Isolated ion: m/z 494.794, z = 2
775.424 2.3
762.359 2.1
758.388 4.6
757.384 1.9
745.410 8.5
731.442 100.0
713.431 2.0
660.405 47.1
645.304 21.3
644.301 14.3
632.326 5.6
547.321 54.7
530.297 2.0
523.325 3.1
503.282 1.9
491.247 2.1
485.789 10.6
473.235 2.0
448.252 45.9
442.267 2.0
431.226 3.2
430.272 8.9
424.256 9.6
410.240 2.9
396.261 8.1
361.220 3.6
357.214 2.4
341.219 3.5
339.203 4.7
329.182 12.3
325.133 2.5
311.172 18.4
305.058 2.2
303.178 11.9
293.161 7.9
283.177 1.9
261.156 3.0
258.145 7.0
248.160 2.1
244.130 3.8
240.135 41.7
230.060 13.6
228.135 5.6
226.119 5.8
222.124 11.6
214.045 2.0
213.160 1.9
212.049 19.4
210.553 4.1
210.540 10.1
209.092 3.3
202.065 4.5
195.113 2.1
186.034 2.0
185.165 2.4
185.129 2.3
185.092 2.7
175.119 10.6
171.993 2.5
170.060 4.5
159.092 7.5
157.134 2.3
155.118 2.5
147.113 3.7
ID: EKALVSSVR (confidence 0.99)
PTMs: none | Chemical formula: C42H77N13O14 | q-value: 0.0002 | Protein match: Albumin (Alb, P07724) | Residues: 211-219 | Order taken from the database: S7-V8
Assigned peaks: y1 at 175.119, y3 at 361.220, y4 at 448.252, y5 at 547.321, y6 at 660.405, y7 at 731.442, y8++ at 430.272, b2 at 258.145, b3 at 329.182, b4 at 442.267, y4-NH3 at 431.226, y5-NH3 at 530.297, y7-H2O at 713.431, b2-H2O at 240.135, b3-H2O at 311.172, b4-H2O at 424.256, b5-H2O at 523.325, precursor-H2O++ at 485.789, int. AL-CO at 157.134, int. AL at 185.129, int. LV-CO at 185.165, int. LV at 213.160

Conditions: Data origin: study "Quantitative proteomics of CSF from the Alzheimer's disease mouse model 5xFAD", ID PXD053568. Species of origin: Mus musculus. Sample details: material: cerebrospinal fluid. Proteins were digested with trypsin. Instrument: Q Exactive HF, HCD.